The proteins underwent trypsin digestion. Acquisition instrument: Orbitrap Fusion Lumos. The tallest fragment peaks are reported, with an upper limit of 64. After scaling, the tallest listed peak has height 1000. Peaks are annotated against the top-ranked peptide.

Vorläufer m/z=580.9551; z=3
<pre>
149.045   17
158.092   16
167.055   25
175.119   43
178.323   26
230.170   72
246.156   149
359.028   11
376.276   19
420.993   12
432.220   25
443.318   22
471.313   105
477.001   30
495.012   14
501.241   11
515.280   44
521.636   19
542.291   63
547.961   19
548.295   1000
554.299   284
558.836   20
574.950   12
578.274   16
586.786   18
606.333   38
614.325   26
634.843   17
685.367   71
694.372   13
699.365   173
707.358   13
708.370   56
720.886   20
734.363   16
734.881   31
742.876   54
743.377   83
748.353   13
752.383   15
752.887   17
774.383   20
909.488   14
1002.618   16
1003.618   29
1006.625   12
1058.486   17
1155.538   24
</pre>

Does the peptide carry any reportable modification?
Yes, the peptide carries acetylation on the N-terminus, a TMT 6/10/11-plex tag on K2, methylthio (MMTS) blocking on C4 and phosphorylation on S9.

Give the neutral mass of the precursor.
A neutral mass of 1739.843 Da follows from (m/z − 1.00728) × 3.

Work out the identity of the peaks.
158.092 is y_1-NH3+ | 175.119 is y_1+ | 230.170 is whole tag | 246.156 is y_2+ | 432.220 is y_4+ | 443.318 is a_2+ | 471.313 is b_2+ | 501.241 is y_5-H3PO4+ | 515.280 is b_7++ | 548.295 is p-H3PO4+++ | 574.950 is p-H2O+++ | 586.786 is y_11-H3PO4++ | 606.333 is b_9-H3PO4++ | 614.325 is y_6-H3PO4+ | 634.843 is b_10-H3PO4++ | 734.881 is b_12-H3PO4++ | 748.353 is b_11++ | 774.383 is b_5+

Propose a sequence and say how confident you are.
  [Acetyl]-AK[TMT6plex]PC[Methylthio]GVRLS[Phospho]GEAR (confident)

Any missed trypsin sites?
Cleavage was missed after R7, for a total of 1.